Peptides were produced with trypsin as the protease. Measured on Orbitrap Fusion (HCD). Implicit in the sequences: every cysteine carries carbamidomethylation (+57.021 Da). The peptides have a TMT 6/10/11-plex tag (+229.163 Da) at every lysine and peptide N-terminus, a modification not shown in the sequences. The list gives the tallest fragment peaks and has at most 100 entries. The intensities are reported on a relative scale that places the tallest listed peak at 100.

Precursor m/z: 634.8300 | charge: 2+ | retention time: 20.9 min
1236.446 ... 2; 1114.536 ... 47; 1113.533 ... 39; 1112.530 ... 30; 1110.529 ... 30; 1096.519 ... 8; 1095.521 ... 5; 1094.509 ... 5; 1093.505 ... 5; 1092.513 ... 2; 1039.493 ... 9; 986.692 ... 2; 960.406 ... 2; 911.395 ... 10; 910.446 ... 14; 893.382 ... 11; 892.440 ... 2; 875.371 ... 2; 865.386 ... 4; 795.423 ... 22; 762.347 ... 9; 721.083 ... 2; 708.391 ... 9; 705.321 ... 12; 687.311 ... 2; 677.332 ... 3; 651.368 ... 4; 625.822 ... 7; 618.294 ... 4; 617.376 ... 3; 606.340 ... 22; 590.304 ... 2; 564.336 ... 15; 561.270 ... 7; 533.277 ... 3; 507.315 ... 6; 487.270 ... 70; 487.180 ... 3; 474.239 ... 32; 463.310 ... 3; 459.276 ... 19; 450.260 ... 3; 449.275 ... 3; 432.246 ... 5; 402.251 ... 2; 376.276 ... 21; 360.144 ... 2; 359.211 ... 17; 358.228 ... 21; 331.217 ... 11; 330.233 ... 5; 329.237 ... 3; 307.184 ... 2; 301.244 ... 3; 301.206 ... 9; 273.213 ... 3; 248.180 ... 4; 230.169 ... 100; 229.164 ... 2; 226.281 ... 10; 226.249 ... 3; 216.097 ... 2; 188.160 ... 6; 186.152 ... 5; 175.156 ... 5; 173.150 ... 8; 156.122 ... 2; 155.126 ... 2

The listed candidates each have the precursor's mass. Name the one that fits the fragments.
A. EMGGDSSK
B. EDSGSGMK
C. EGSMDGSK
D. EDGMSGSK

Answer: B, EDSGSGMK. The b and y ion matches total 5 for A, 14 for B, 5 for C and 7 for D.

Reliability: 0.99
Annotated peaks:
* 376.276 = y1 +K
* 507.315 = y2 +M
* 564.336 = y3 +G
* 651.368 = y4 +S
* 708.391 = y5 +G
* 795.423 = y6 +S
* 910.446 = y7 +D
* 359.211 = b1 +E
* 474.239 = b2 +D
* 561.270 = b3 +S
* 618.294 = b4 +G
* 705.321 = b5 +S
* 762.347 = b6 +G
* 893.382 = b7 +M
* 892.440 = y7-H2O
* 687.311 = b5-H2O
* 875.371 = b7-H2O
* 331.217 = a1
* 533.277 = a3
* 677.332 = a5
* 865.386 = a7
* 625.822 = prec-H2O++
* 230.169 = cleaved tag